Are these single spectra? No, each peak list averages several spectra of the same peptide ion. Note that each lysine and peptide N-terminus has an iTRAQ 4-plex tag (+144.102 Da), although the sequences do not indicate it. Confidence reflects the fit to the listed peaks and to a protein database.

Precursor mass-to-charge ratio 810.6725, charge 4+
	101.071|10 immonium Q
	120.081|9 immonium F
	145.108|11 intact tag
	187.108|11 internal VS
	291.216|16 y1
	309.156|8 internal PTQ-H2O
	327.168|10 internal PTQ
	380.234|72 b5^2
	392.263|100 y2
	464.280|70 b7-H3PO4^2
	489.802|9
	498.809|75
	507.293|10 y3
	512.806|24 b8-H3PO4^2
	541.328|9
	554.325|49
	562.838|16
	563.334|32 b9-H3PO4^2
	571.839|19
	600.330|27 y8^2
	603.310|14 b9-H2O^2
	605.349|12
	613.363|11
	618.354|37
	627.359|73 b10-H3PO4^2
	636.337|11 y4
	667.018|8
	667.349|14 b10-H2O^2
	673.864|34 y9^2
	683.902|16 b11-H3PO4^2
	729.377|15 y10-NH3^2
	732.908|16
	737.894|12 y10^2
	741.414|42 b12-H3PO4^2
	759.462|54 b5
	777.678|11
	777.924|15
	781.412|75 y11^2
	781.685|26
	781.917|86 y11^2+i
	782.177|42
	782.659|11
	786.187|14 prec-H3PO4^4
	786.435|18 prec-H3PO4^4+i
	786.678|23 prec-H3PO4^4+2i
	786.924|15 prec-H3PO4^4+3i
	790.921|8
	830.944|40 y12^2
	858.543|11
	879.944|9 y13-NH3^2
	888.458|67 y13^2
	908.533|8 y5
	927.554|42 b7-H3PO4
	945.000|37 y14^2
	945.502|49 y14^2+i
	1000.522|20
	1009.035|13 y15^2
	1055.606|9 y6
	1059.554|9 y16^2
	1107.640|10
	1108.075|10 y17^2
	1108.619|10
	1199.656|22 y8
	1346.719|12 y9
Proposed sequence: KLGGDVS[Phospho]PTQIDVSQFGSFKEDTK
ID confidence: high
PTMs: phosphorylation on S7
Elemental formula: C129[13C]12H228N33[15N]4O47P
Theoretical neutral mass: 3238.6610 Da
Matched intensity: 75%
Protein: Microtubule-associated protein 1B (Map1b, P14873)
Residues: 1491-1514
Order not shown by the fragments: K1-D5, V6-S7, G17-S18

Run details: The sample was sourced from Mus musculus. Fragmentation by HCD.